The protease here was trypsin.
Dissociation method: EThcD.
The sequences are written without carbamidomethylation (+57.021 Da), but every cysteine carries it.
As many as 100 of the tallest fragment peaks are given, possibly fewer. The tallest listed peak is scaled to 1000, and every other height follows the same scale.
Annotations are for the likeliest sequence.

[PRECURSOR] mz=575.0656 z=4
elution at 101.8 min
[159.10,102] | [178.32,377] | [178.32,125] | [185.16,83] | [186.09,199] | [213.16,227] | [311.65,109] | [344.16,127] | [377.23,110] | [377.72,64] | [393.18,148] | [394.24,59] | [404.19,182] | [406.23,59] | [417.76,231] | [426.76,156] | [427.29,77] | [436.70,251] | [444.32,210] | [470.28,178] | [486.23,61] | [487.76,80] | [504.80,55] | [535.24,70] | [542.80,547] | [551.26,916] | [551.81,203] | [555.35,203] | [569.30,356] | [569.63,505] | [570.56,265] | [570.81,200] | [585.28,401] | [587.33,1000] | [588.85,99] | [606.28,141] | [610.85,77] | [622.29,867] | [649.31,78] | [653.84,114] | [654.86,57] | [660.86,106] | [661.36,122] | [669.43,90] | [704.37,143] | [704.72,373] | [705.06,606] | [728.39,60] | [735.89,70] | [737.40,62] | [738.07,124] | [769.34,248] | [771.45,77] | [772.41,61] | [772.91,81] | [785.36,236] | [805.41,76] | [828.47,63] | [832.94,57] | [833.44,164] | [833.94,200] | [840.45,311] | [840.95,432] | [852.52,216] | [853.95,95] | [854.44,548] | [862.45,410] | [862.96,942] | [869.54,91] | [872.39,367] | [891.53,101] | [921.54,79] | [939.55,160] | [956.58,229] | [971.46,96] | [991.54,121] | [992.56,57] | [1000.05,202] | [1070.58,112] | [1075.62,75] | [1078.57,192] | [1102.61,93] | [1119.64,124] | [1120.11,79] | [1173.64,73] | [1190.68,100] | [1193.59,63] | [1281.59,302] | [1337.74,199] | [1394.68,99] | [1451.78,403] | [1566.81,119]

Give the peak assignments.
{"159.10": "z(1)", "186.09": "b(2)", "377.72": "b(7)++", "406.23": "b(8)++", "487.76": "b(9)++", "504.80": "y(9)++", "570.56": "precursor-H2O++++", "570.81": "precursor-NH3++++", "610.85": "z(11)++", "653.84": "c(12)++", "704.37": "c(13)++", "704.72": "y(19)+++", "705.06": "y(19)+++ isotope", "735.89": "z(13)++", "737.40": "z(20)+++", "771.45": "c(7)", "772.41": "y(14)++", "772.91": "y(14)++ isotope", "828.47": "c(8)", "891.53": "z(8)", "991.54": "c(9)", "1000.05": "z(18)++", "1070.58": "c(20)++", "1078.57": "c(10)", "1193.59": "c(11)"}

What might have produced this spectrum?
ANPKPFVGYSDITALHLAINR
Posterior probability: 0.99
Likely co-fragmented peptide: VITLQPTVSYAFNDR (3+, m/z 575.31): b(2) 213.16, y(3) 404.19, b(4) 427.29, y(4) 551.26, b(5) 555.35, y(5) 622.29, y(6) 785.36, b(8) 852.52, y(7) 872.39, b(9) 939.55, y(8) 971.46, b(10) 1102.61, b(11) 1173.64